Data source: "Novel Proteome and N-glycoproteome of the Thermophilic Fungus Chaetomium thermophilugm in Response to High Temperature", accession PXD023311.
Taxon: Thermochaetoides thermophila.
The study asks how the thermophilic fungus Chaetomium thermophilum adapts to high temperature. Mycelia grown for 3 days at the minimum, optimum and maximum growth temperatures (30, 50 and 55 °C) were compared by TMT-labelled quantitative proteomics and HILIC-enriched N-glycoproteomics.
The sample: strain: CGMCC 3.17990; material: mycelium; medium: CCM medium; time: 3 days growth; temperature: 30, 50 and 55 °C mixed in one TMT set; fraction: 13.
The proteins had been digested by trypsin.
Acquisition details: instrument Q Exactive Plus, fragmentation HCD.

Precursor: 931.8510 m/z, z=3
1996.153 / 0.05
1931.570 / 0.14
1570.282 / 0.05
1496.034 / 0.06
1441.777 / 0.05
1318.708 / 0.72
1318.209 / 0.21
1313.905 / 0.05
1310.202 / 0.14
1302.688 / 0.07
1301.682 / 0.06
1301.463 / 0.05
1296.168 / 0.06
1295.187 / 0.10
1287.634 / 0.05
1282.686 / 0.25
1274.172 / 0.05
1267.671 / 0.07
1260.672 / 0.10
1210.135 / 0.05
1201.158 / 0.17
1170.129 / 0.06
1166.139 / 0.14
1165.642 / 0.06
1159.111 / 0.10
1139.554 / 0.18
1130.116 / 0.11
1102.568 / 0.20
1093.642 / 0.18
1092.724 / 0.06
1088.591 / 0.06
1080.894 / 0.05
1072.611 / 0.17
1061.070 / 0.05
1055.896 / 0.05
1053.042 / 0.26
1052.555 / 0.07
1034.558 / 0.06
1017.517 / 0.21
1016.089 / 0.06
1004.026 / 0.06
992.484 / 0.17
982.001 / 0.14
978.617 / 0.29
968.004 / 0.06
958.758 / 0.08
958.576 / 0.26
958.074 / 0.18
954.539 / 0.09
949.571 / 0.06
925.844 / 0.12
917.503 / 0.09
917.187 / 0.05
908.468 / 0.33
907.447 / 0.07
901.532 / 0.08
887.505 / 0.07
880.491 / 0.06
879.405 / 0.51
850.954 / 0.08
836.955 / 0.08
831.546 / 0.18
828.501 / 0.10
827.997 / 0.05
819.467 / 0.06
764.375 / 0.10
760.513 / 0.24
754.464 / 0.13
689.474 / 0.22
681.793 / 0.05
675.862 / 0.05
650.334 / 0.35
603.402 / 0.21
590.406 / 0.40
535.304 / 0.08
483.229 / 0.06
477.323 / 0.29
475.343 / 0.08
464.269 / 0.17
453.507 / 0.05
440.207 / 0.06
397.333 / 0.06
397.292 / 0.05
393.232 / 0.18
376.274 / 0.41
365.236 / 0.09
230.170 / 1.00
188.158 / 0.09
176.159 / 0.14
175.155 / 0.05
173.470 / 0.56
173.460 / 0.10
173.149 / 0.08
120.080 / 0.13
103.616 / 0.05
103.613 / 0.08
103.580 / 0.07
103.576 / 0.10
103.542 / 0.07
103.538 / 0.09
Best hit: (tmt)-YAADNDLFFK(tmt)D(cam)FAAVITK(tmt)
P(correct): 35%
Other possibilities: -
Measured neutral mass: 2792.531 Da
Fragment matches: 376.274 y1, 477.323 y2, 590.406 y3, 689.474 y4, 760.513 y5, 831.546 y6, 978.617 y7, 754.464 y9^2+, 827.997 y10^2+, 901.532 y11^2+, 958.074 y12^2+, 1072.611 y14^2+, 1130.116 y15^2+, 1165.642 y16^2+, 1201.158 y17^2+, 393.232 b1, 464.269 b2, 535.304 b3, 650.334 b4, 764.375 b5, 879.405 b6, 992.484 b7, 1139.554 b8, 908.468 b11^2+, 982.001 b12^2+, 1017.517 b13^2+, 1053.042 b14^2+, 1102.568 b15^2+, 1159.111 b16^2+, 949.571 y12-NH3^2+, 365.236 a1, 925.844 parent-H2O^3+, 120.080 immonium F, 230.170 tag ion, 828.501 y10^2+ M+1, 958.576 y12^2+ M+1, 1166.139 y16^2+ M+1